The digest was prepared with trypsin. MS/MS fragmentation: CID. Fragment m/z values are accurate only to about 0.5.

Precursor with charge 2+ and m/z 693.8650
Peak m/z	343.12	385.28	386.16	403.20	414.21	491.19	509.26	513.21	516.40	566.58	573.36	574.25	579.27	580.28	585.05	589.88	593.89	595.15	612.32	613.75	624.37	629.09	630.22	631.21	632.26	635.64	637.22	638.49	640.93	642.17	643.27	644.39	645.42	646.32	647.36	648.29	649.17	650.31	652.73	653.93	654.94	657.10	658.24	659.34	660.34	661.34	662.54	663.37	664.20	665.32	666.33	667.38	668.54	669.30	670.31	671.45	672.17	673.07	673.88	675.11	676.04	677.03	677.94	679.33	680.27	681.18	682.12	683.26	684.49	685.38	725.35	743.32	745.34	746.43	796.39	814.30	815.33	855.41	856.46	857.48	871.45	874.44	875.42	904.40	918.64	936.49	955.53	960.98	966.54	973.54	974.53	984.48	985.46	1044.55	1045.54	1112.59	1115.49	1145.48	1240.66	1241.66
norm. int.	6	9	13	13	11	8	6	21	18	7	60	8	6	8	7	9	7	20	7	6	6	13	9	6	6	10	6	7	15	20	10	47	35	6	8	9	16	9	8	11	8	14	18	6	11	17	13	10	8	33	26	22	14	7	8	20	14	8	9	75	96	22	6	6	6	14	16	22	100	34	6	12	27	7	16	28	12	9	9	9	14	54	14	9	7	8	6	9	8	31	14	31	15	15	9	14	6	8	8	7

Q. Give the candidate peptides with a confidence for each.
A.
* AEAAAVETAGLQQK	0.99

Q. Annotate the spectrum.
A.
403.20 → y3
516.40 → y4
573.36 → y5
644.39 → y6
745.34 → y7
874.44 → y8
973.54 → y9
1044.55 → y10
1115.49 → y11
593.89 → y12^2
343.12 → b4
414.21 → b5
513.21 → b6
743.32 → b8
814.30 → b9
871.45 → b10
984.48 → b11
1112.59 → b12
1240.66 → b13
955.53 → y9-18
624.37 → b7-18
725.35 → b8-18
796.39 → b9-18
966.54 → b11-18
386.16 → a5 or y3-17
684.49 → precursor-18^2
574.25 → y5 13C
746.43 → y7 13C
815.33 → b9 13C
875.42 → y8 13C
974.53 → y9 13C
985.46 → b11 13C
1045.54 → y10 13C
1241.66 → b13 13C

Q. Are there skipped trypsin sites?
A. Zero missed sites.

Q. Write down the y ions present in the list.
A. y3, y4, y5, y6, y7, y8, y9, y10, y11 and y12.

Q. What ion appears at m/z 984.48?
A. m/z 984.48 is identified as b11, representing the first 11 residues (AEAAAVETAGL), charge 1+.

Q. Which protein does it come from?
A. Methyl-accepting transducer domain-containing protein (CHLRE_12g560450v5, A0A2K3D5H8), residues 1105 to 1118.